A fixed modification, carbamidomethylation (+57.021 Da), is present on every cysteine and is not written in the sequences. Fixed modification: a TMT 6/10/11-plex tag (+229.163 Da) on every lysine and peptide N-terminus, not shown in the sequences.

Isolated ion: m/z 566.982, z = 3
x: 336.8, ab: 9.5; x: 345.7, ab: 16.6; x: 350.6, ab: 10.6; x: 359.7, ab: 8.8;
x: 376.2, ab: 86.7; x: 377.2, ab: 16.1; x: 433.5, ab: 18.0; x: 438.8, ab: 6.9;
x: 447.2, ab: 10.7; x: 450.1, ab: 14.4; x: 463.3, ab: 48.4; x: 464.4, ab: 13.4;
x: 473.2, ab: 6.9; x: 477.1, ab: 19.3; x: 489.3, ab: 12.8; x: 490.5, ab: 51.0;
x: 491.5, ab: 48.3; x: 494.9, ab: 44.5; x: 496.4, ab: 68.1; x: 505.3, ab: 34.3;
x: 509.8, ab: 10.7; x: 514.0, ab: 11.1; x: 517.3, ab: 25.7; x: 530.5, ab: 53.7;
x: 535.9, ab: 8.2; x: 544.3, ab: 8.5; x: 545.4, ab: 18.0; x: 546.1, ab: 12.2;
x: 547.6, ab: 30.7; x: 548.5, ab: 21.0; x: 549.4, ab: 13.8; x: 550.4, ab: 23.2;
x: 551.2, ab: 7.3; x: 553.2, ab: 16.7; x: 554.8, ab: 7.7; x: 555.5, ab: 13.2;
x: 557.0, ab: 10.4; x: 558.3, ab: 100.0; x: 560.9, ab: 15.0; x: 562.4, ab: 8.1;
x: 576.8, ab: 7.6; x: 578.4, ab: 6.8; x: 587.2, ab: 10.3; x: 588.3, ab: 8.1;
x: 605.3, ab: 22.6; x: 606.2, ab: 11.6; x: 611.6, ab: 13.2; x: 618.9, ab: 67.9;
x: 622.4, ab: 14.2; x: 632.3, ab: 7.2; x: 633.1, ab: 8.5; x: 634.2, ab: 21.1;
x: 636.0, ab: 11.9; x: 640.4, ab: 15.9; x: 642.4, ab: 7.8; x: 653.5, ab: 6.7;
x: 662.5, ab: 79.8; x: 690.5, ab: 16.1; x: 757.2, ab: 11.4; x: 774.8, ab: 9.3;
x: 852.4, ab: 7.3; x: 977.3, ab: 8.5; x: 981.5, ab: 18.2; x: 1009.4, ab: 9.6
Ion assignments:
- 376.2: y1
- 377.2: y1 isotope
- 473.2: y3-NH3
- 490.5: y3
- 605.3: y4
- 606.2: y4 isotope
- 632.3: b4
- 634.2: b10++
- 653.5: b11-H2O++
- 662.5: b11++
- 852.4: b6
- 981.5: b7
Likeliest peptide: TLSTGYEIDGGK
How sure: very strong
Runners-up: none
Calculated mass: 1697.9242 Da
Intensity explained: 25%
Bond coverage: 7 of 11
Organism: Homo sapiens
Neutral mass: 1697.924 Da

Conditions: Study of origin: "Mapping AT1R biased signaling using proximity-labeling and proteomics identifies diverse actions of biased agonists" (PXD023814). The sample under study is from Homo sapiens. Proteins were proteolysed with trypsin. Fragmentation mode: CID. Fragment masses are of low resolution, good to about 0.5 m/z.